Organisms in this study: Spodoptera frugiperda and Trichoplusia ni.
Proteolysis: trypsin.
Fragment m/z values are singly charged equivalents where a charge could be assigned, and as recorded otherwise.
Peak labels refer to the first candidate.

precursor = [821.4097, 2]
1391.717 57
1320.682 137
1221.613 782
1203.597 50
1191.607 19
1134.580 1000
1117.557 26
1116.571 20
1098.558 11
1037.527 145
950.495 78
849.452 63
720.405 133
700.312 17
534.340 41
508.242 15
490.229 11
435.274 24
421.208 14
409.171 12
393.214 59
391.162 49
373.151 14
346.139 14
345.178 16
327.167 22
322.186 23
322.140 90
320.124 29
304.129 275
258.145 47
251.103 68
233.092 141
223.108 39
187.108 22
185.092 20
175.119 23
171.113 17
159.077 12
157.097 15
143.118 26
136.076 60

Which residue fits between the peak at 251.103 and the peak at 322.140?
That is a gap of 71.037, so it matches alanine (A) (residue mass 71.037).

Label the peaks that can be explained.
175.119 y1, 322.186 y2, 435.274 y3, 534.340 y4, 720.405 y6, 849.452 y7, 950.495 y8, 1037.527 y9, 1134.580 y10, 1221.613 y11, 1320.682 y12, 1391.717 y13, 251.103 b2, 322.140 b3, 421.208 b4, 508.242 b5, 1116.571 y10-H2O, 1117.557 y10-NH3, 1203.597 y11-H2O, 233.092 b2-H2O, 304.129 b3-H2O, 490.229 b5-H2O, 223.108 a2, 393.214 a4, 143.118 AV-CO internal, 157.097 SP-CO internal, 159.077 SA internal, 171.113 AV internal, 185.092 SP internal, 187.108 VS internal, 258.145 SAV internal, 345.178 SAVS internal, 136.076 Y immonium

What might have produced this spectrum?
YSAVSPSTEGEVIFR (99%)